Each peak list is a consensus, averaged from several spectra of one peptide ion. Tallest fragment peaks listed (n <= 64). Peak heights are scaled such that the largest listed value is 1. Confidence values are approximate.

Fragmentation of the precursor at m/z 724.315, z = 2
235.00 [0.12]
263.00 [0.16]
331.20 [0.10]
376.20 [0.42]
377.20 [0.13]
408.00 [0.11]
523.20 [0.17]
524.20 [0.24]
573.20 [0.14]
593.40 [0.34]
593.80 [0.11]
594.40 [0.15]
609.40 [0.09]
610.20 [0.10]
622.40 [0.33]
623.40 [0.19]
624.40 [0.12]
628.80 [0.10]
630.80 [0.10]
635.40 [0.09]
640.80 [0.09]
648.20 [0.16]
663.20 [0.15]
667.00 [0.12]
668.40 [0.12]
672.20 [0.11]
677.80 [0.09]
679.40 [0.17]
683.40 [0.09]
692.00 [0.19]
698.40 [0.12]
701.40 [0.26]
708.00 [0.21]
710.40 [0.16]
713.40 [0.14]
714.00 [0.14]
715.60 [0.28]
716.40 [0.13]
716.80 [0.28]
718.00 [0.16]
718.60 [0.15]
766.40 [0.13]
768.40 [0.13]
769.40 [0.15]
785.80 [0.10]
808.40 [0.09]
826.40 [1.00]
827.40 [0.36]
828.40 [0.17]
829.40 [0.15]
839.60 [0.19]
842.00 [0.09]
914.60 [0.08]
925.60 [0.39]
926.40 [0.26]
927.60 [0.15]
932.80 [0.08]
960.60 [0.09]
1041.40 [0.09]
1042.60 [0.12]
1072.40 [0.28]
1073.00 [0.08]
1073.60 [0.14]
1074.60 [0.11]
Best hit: DFLFVGC(+57.02)SDMEK 0.99
Modifications: carbamidomethylation on C7 | Calculated mass: 1446.6159 Da | Intensity explained: 43% | Stretches of unproven order: S8-D9, M10-K12
Matched peaks:
609.40,y5
769.40,y6
826.40,y7
925.60,y8
1072.40,y9
593.40,y10 2+
667.00,y11 2+
263.00,b2
376.20,b3
523.20,b4
622.40,b5
679.40,b6
839.60,b7
1041.40,b9
235.00,a2
715.60,prec-H2O 2+
377.20,b3 iso1
827.40,y7 iso1

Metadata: Organism of origin: Danio rerio. Fragmentation = CID. The fragment scans are low resolution (about ±0.5 m/z).